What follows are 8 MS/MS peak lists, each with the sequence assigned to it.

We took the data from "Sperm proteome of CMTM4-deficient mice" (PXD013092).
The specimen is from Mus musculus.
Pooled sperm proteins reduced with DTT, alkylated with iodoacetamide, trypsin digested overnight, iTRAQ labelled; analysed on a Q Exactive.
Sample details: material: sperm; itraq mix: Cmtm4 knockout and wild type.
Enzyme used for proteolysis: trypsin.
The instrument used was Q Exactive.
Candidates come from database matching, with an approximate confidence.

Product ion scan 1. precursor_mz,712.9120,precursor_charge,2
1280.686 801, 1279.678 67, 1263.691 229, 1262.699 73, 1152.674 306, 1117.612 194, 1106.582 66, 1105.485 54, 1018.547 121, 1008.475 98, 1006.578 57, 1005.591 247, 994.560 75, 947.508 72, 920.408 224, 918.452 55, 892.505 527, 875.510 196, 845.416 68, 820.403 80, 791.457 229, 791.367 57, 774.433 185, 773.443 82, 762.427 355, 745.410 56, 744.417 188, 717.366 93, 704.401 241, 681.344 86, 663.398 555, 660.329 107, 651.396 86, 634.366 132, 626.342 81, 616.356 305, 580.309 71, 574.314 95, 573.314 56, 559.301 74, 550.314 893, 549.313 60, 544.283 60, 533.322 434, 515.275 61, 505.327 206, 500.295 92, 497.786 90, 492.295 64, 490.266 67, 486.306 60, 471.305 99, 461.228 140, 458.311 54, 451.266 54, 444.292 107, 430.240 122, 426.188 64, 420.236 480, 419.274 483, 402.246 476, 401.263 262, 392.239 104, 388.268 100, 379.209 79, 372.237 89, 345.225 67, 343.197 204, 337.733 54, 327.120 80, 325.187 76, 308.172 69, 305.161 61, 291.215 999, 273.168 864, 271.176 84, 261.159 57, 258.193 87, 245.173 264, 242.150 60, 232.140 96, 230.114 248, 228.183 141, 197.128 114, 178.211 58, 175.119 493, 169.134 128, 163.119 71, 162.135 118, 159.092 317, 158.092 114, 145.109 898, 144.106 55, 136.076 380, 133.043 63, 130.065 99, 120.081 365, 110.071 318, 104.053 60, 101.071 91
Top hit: [iTRAQ4plex]-QFLTQLMQK[iTRAQ4plex]
Match confidence: very strong, 99%
Formula: C59[13C]6H109N15[15N]2O16S
Bonds covered: 8 of 8
Observed mass: 1423.809 Da
Stretches of unproven order: none
Fragment matches:
* 291.22 = y1
* 145.11 = tag ion
* 550.31 = y3
* 273.17 = b1
* 663.40 = y4
* 892.51 = y6
* 419.27 = y2
* 420.24 = b2
* 402.25 = y2-NH3
* 533.32 = b3
* 120.08 = imm. F
* 762.43 = b5
* 616.36 = b4-H2O
* 245.17 = a1
* 401.26 = y2-H2O
* 230.11 = internal TQ
* 1005.59 = y7
* 704.40 = precursor-NH3(2+)
* 791.46 = y5
* 505.33 = a3
* 343.20 = internal LTQ
* 875.51 = b6
* 744.42 = b5-H2O
* 774.43 = y5-NH3
* 634.37 = b4
* 392.24 = a2
* 101.07 = imm. Q
* 325.19 = internal LTQ-H2O
* 490.27 = internal FLTQ
* 242.15 = internal QL
* 104.05 = imm. M
* 261.16 = internal FL

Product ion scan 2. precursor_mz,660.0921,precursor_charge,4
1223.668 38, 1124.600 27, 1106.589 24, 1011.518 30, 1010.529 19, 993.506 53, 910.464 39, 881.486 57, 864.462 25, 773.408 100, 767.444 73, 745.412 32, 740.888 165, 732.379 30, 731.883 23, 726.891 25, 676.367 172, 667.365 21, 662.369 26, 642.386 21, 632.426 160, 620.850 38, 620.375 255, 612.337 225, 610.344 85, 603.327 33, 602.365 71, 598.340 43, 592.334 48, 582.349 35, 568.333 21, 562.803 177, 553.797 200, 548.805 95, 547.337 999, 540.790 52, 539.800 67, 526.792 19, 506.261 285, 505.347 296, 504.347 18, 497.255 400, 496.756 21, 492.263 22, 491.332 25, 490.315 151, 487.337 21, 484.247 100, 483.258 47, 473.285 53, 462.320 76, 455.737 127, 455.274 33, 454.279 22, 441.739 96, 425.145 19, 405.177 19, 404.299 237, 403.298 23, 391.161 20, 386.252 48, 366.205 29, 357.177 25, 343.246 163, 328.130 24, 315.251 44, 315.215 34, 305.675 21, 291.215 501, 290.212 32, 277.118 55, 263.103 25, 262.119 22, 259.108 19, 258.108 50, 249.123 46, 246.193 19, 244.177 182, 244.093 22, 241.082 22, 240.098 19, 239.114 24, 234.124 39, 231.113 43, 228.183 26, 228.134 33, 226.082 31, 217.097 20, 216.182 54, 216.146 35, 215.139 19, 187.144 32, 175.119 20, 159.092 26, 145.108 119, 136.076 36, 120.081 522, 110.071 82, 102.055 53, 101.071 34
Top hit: [iTRAQ4plex]-AVASHYHTIVQEFENFDTLK[iTRAQ4plex]
Match confidence: very strong, 99%
Formula: C115[13C]6H181N29[15N]2O35
Bonds covered: 19 of 19
Observed mass: 2636.339 Da
Stretches of unproven order: none
Fragment matches:
* 120.08 = imm. F
* 291.22 = y1
* 497.26 = b8-H2O(2+)
* 505.35 = y3
* 506.26 = b8(2+)
* 620.38 = y4
* 404.30 = y2
* 612.34 = b10(2+)
* 553.80 = b9-H2O(2+)
* 562.80 = b9(2+)
* 676.37 = b11(2+)
* 740.89 = b12(2+)
* 455.74 = b7(2+)
* 145.11 = tag ion
* 773.41 = b6
* 610.34 = b5
* 110.07 = imm. H
* 767.44 = y5
* 602.37 = y4-H2O
* 881.49 = y6
* 277.12 = internal EF
* 102.06 = imm. E
* 993.51 = b8-H2O
* 473.29 = b4
* 258.11 = internal QE
* 592.33 = b5-H2O
* 386.25 = b3
* 249.12 = internal EF-CO
* 910.46 = b7
* 234.12 = internal NF-CO
* 1223.67 = b10
* 136.08 = imm. Y
* 582.35 = a5
* 216.15 = b1
* 315.22 = b2
* 101.07 = imm. Q
* 455.27 = b4-H2O
* 603.33 = b10-H2O(2+)
* 228.13 = internal VQ
* 187.14 = internal TI-CO
* 745.41 = a6
* 226.08 = internal EN-H2O
* 732.38 = b12-NH3(2+)
* 1011.52 = b8
* 1124.60 = b9
* 263.10 = internal FD
* 864.46 = y13(2+)
* 357.18 = internal VQE
* 239.11 = internal HT
* 1106.59 = b9-H2O
* 731.88 = b12-H2O(2+)
* 262.12 = internal NF
* 244.09 = internal EN
* 667.37 = b11-H2O(2+)
* 487.34 = y3-H2O
* 305.68 = b5(2+)
* 391.16 = internal FEN
* 259.11 = internal EF-H2O
* 405.18 = internal QEF
* 1010.53 = y7
* 215.14 = internal TI
* 240.10 = internal QE-H2O

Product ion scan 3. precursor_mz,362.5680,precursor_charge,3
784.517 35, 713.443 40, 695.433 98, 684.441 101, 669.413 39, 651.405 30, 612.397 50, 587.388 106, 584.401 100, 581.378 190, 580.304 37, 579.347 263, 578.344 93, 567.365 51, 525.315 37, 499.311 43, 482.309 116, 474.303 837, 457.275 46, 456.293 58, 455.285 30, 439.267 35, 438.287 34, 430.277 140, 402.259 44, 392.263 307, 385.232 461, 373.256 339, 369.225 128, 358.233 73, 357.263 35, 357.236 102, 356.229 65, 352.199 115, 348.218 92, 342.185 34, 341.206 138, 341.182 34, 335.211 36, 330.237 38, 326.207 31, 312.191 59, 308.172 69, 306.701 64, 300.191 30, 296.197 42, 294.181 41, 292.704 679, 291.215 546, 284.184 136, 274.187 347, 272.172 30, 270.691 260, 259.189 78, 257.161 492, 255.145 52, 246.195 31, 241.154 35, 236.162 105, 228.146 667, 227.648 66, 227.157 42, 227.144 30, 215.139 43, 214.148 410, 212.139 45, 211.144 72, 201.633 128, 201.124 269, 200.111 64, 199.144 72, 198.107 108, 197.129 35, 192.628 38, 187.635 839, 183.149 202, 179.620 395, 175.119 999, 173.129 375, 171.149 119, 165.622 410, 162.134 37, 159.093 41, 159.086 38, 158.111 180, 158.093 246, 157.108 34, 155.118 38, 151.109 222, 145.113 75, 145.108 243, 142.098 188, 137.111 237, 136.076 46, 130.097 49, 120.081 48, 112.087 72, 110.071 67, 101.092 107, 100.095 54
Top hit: [iTRAQ4plex]-RTPITVVR
Match confidence: very strong, 99%
Formula: C45[13C]3H88N15[15N]O12
Bonds covered: 7 of 7
Observed mass: 1084.682 Da
Stretches of unproven order: none
Fragment matches:
* 175.12 = y1
* 474.30 = y4
* 257.16 = y2-NH3
* 385.23 = b2-NH3
* 274.19 = y2
* 373.26 = y3
* 158.09 = y1-NH3
* 145.11 = tag ion
* 151.11 = b1(2+)
* 201.63 = b2(2+)
* 587.39 = y5
* 684.44 = y6
* 584.40 = a4
* 695.43 = b5-H2O
* 348.22 = b5-H2O(2+)
* 112.09 = imm. R-NH3
* 356.23 = y3-NH3
* 306.70 = b4(2+)
* 312.19 = internal TPI
* 456.29 = b7(2+)
* 612.40 = b4
* 457.28 = y4-NH3
* 402.26 = b2
* 499.31 = b3
* 294.18 = internal TPI-H2O
* 713.44 = b5
* 192.63 = b2-H2O(2+)
* 241.15 = b3-H2O(2+)
* 157.11 = y1-H2O
* 300.19 = internal TVV

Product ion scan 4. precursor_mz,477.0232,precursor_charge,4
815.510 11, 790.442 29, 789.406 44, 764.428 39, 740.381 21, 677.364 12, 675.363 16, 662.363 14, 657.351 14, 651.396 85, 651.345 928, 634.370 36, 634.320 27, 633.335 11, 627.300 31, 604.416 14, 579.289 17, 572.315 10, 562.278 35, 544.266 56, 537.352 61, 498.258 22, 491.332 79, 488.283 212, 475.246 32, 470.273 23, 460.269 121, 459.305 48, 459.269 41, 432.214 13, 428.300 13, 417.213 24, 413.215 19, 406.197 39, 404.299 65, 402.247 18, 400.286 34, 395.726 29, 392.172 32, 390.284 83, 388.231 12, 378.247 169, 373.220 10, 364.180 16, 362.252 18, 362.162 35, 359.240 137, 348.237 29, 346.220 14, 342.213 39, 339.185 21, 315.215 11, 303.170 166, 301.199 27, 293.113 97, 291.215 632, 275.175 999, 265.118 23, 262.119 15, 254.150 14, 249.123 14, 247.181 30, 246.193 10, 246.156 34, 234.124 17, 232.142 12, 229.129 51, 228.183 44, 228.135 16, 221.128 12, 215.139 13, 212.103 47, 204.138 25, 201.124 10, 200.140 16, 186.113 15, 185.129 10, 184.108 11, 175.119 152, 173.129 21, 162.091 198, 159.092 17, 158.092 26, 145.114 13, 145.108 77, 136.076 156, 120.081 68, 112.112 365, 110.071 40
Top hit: [iTRAQ4plex]-GC[Carbamidomethyl]LSLNLTSPNISLK[iTRAQ4plex]
Match confidence: very strong, 99%
Formula: C77[13C]6H145N21[15N]2O25S
Bonds covered: 10 of 14
Observed mass: 1904.064 Da
Stretches of unproven order: G1-C2, L7-S9, P10-N11
Fragment matches:
* 291.22 = y1
* 491.33 = y3
* 145.11 = tag ion
* 404.30 = y2
* 544.27 = b4-H2O
* 789.41 = b6
* 562.28 = b4
* 362.16 = b2
* 475.25 = b3
* 675.36 = b5
* 657.35 = b5-H2O
* 604.42 = y4
* 815.51 = y6

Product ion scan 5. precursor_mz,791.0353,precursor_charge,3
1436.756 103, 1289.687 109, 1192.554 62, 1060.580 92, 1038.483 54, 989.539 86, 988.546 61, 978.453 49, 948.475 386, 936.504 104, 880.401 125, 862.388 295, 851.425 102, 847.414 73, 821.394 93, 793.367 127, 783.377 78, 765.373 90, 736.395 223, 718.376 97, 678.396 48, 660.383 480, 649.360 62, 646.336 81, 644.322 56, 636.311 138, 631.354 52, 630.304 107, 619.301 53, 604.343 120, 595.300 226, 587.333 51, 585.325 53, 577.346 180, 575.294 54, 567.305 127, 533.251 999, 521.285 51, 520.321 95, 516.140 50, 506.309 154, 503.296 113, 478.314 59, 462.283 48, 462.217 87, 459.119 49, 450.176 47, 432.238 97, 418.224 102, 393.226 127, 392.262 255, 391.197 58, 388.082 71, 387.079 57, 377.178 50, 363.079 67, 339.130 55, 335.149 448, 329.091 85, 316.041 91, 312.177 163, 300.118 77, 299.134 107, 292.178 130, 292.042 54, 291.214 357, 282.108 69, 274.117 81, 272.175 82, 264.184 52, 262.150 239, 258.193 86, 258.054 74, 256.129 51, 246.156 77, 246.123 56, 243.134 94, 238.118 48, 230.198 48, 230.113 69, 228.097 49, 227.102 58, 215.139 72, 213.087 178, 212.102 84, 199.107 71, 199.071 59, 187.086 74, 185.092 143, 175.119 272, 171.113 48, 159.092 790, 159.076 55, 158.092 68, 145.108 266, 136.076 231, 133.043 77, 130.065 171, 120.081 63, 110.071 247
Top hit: [iTRAQ4plex]-IC[Carbamidomethyl]DPYSWLEDPDSEQTK[iTRAQ4plex]
Match confidence: very strong, 99%
Formula: C98[13C]6H155N23[15N]2O36S
Bonds covered: 14 of 16
Observed mass: 2370.084 Da
Stretches of unproven order: W7-L8, E9-D10
Fragment matches:
* 533.25 = b3
* 159.09 = imm. W
* 948.48 = y7
* 291.21 = y1
* 862.39 = b6-H2O
* 145.11 = tag ion
* 392.26 = y2
* 136.08 = imm. Y
* 736.40 = y5
* 793.37 = b5
* 880.40 = b6
* 503.30 = y3-NH3
* 630.30 = b4
* 418.22 = b2
* 851.43 = y6
* 520.32 = y3
* 765.37 = a5
* 258.19 = b1
* 300.12 = internal PDS
* 133.04 = imm. C(cam)
* 282.11 = internal PDS-H2O
* 649.36 = y4
* 1192.55 = y9
* 631.35 = y4-H2O
* 230.20 = a1

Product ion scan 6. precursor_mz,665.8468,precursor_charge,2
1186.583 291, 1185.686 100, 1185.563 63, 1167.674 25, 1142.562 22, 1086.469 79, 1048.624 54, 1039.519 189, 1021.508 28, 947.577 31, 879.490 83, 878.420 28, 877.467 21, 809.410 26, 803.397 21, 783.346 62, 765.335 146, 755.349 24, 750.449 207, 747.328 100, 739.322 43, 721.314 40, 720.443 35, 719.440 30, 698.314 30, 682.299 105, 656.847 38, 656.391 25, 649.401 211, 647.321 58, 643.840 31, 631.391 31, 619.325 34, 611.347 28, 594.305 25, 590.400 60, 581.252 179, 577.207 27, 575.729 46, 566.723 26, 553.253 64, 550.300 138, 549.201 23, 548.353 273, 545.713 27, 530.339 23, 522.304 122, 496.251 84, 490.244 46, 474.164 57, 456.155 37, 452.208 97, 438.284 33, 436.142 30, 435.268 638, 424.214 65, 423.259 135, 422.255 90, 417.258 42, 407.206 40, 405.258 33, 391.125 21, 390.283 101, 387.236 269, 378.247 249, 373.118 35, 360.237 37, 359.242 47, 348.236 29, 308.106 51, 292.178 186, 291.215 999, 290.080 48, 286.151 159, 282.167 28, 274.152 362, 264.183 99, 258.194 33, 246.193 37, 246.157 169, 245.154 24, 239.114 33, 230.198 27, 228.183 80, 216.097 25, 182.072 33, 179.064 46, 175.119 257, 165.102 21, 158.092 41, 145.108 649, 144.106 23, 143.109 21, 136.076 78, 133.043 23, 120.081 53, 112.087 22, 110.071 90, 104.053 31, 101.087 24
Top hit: [iTRAQ4plex]-FC[Carbamidomethyl]ETTIGSK[iTRAQ4plex]
Match confidence: very strong, 99%
Formula: C52[13C]6H95N13[15N]2O18S
Bonds covered: 8 of 8
Observed mass: 1329.679 Da
Stretches of unproven order: none
Fragment matches:
* 291.22 = y1
* 145.11 = tag ion
* 435.27 = y3
* 548.35 = y4
* 378.25 = y2
* 649.40 = y5
* 750.45 = y6
* 1039.52 = y8
* 292.18 = b1
* 581.25 = b3
* 765.34 = b5-H2O
* 682.30 = b4
* 264.18 = a1
* 452.21 = b2
* 879.49 = y7
* 424.21 = a2
* 553.25 = a3
* 783.35 = b5
* 120.08 = imm. F
* 290.08 = internal C[Carbamidomethyl]E
* 417.26 = y3-H2O
* 656.85 = precursor-H2O(2+)
* 360.24 = y2-H2O
* 631.39 = y5-H2O
* 878.42 = b6-H2O
* 1021.51 = y8-H2O
* 755.35 = a5
* 133.04 = imm. C(cam)
* 530.34 = y4-H2O

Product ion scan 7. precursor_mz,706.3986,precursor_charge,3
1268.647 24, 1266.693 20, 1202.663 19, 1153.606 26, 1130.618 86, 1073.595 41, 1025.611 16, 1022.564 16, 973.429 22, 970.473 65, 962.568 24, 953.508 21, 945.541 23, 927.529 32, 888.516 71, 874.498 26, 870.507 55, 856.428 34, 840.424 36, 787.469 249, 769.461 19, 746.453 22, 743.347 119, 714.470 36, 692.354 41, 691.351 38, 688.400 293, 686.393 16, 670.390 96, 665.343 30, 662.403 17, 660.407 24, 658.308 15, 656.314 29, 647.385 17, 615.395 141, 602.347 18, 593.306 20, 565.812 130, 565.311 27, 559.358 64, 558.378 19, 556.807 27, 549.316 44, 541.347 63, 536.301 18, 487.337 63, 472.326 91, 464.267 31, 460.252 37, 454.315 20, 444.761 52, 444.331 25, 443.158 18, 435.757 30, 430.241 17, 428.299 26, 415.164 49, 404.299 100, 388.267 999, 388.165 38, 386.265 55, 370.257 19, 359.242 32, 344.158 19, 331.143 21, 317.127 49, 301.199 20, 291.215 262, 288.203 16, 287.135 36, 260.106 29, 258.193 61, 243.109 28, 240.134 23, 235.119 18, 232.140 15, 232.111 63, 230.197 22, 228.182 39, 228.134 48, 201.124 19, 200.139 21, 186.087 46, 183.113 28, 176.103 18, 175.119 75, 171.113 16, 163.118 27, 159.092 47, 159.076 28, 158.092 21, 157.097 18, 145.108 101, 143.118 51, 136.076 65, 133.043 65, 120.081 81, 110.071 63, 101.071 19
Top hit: [iTRAQ4plex]-LTLSEVTGQGLC[Carbamidomethyl]VGAVPK[iTRAQ4plex]
Match confidence: very strong, 99%
Formula: C87[13C]6H161N23[15N]2O28S
Bonds covered: 17 of 17
Observed mass: 2116.174 Da
Stretches of unproven order: none
Fragment matches:
* 388.27 = y2
* 688.40 = b5
* 291.22 = y1
* 787.47 = b6
* 615.40 = y5
* 145.11 = tag ion
* 670.39 = b5-H2O
* 472.33 = b3
* 1130.62 = b10
* 888.52 = b7
* 133.04 = imm. C(cam)
* 559.36 = b4
* 232.11 = internal C[Carbamidomethyl]V-CO
* 487.34 = y3
* 541.35 = b4-H2O
* 258.19 = b1
* 870.51 = b7-H2O
* 143.12 = internal GL-CO
* 317.13 = internal C[Carbamidomethyl]VG
* 228.13 = internal VGA
* 186.09 = internal GQ
* 1073.60 = b9
* 388.17 = internal C[Carbamidomethyl]VGA
* 287.14 = internal TGQ
* 714.47 = y6
* 927.53 = b8-H2O
* 359.24 = b2
* 260.11 = internal C[Carbamidomethyl]V
* 243.11 = internal GQG
* 159.08 = internal TG
* 183.11 = internal LS-H2O
* 874.50 = y7
* 444.33 = a3
* 660.41 = a5
* 945.54 = b8
* 230.20 = a1
* 331.14 = internal GLC[Carbamidomethyl]
* 158.09 = internal GQ-CO
* 454.32 = b3-H2O
* 769.46 = b6-H2O
* 101.07 = imm. Q
* 344.16 = internal TGQG
* 558.38 = y4
* 370.26 = y2-H2O
* 201.12 = internal LS
* 157.10 = internal VG
* 171.11 = internal GL

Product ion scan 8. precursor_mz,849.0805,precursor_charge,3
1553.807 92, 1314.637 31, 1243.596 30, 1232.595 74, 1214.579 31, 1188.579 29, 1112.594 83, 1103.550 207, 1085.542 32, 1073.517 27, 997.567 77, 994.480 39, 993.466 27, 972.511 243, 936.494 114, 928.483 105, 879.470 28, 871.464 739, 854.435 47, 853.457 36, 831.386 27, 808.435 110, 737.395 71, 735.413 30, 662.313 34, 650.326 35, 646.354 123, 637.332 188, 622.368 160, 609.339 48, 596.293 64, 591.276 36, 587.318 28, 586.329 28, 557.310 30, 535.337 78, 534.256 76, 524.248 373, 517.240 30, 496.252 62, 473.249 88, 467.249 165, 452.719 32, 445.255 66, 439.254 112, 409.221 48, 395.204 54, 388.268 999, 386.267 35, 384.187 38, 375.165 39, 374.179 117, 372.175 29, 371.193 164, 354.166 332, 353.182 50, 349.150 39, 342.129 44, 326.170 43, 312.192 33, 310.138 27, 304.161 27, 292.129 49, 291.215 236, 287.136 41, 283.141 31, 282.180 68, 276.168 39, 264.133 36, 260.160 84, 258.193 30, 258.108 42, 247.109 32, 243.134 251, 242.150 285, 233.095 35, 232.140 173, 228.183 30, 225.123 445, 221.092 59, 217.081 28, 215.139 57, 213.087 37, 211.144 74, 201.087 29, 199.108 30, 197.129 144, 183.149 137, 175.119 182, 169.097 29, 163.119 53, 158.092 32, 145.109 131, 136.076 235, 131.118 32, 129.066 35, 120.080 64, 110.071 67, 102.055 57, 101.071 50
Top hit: [Acetyl]-SLQYGAEETPLAGSYGAADSFPK[iTRAQ4plex]
Match confidence: very strong, 99%
Formula: C111[13C]3H169N26[15N]O39
Bonds covered: 14 of 22
Observed mass: 2544.220 Da
Stretches of unproven order: S1-L2, E7-L11, A12-Y15
Fragment matches:
* 388.27 = y2
* 225.12 = b2-H2O
* 354.17 = b3-NH3
* 242.15 = internal LAG
* 243.13 = b2
* 291.22 = y1
* 136.08 = imm. Y
* 371.19 = b3
* 622.37 = y4
* 145.11 = tag ion
* 936.49 = y8
* 808.44 = y6
* 535.34 = y3
* 534.26 = b4
* 737.40 = y5
* 282.18 = internal PLA
* 120.08 = imm. F
* 215.14 = a2
* 102.06 = a1
* 353.18 = b3-H2O
* 101.07 = imm. Q
* 292.13 = internal YGA
* 258.11 = internal GAE
* 349.15 = internal QYG
* 591.28 = b5
* 662.31 = b6
* 312.19 = internal TPL
* 1314.64 = y12
* 879.47 = y7